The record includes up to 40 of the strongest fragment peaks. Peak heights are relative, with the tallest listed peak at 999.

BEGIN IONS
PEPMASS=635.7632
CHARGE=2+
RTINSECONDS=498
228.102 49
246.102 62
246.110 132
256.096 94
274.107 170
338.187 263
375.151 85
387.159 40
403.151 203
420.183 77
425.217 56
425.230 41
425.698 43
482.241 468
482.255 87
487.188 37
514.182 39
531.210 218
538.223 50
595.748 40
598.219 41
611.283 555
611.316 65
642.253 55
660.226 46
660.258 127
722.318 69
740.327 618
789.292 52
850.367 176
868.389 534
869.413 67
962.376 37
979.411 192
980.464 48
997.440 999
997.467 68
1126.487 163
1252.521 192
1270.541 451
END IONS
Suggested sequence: [Carbamidomethyl]-SEEQEEGSYR
Reliability: high, 85%
Not ruled out: n/a
PTMs: carbamidomethylation on the N-terminus | Molecular formula: C50H75N15O24 | Bond coverage: 8 of 9 | From protein: Uncharacterized protein At5g39570 (At5g39570, Q9FKA5) | Species: Arabidopsis thaliana | Observed mass: 1269.512 Da
Fragment matches:
- 338.187: y2
- 425.217: y3
- 482.241: y4
- 611.283: y5
- 740.327: y6
- 868.389: y7
- 997.440: y8
- 1126.487: y9
- 274.107: b2
- 403.151: b3
- 531.210: b4
- 660.258: b5
- 789.292: b6
- 722.318: y6-H2O
- 850.367: y7-H2O
- 425.698: y7-H2O^2+
- 979.411: y8-H2O
- 256.096: b2-H2O
- 514.182: b4-NH3
- 642.253: b5-H2O
- 246.110: a2
- 375.151: a3

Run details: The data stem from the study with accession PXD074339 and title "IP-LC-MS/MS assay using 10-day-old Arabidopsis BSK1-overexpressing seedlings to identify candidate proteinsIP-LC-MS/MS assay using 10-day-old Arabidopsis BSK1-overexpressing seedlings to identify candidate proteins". The sample analysed here came from Arabidopsis thaliana. The sample: material: seedlings; time: 10 days; extract: anti-GFP immunoprecipitation. Enzymatic digestion was performed using trypsin. Instrument and fragmentation method: timsTOF Pro, CID.